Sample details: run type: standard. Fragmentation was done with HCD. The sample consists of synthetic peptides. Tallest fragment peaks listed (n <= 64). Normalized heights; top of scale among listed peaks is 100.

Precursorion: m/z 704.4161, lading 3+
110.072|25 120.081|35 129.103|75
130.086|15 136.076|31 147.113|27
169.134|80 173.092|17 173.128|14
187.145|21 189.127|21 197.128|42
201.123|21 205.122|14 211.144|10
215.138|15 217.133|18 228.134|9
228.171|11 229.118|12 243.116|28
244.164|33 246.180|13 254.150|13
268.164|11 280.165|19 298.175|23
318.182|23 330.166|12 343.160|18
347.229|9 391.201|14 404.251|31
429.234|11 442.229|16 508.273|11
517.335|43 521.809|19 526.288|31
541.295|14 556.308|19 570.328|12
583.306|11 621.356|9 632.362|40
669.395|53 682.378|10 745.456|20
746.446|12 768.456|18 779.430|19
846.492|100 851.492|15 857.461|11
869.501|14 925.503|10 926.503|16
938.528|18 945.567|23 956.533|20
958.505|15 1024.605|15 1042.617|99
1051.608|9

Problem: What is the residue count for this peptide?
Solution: Length: 20 residues.

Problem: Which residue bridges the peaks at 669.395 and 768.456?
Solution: They sit 99.061 apart, and that matches valine (V) (residue mass 99.068).

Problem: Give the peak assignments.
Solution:
- 147.113: y1
- 246.180: y2
- 347.229: y3
- 404.251: y4
- 517.335: y5
- 632.362: y6
- 846.492: y8
- 945.567: y9
- 1042.617: y10
- 521.809: y10(2+)
- 228.171: b2
- 556.308: b5
- 669.395: b6
- 768.456: b7
- 869.501: b8
- 956.533: b9
- 129.103: y1-H2O
- 130.086: y1-NH3
- 1024.605: y10-H2O
- 211.144: b2-NH3
- 851.492: b8-H2O
- 938.528: b9-H2O
- 1051.608: b10-H2O
- 169.134: int. PV-CO
- 173.128: int. VT-CO
- 187.145: int. TL-CO
- 197.128: int. PV
- 201.123: int. VT
- 215.138: int. TL
- 229.118: int. DL
- 280.165: int. SLP-H2O
- 298.175: int. SLP
- 330.166: int. TLD
- 343.160: int. NDL
- 429.234: int. DLVT
- 442.229: int. VNDL
- 526.288: int. PVTLD

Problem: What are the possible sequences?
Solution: VKVNDLVTSLPVTLDLGTVK
Confidence: 99%

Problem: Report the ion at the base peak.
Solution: Identity of m/z 846.492: y8 - the last 8 residues (TLDLGTVK), charge 1+.

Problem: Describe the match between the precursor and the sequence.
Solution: The error is +0.7 ppm, given a calculated m/z of 704.4156.

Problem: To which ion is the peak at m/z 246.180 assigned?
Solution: Assignment for m/z 246.180: y2, i.e. the last 2 residues (VK), charge 1+.

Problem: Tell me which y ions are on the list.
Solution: y1, y2, y3, y4, y5, y6, y8, y9 and y10.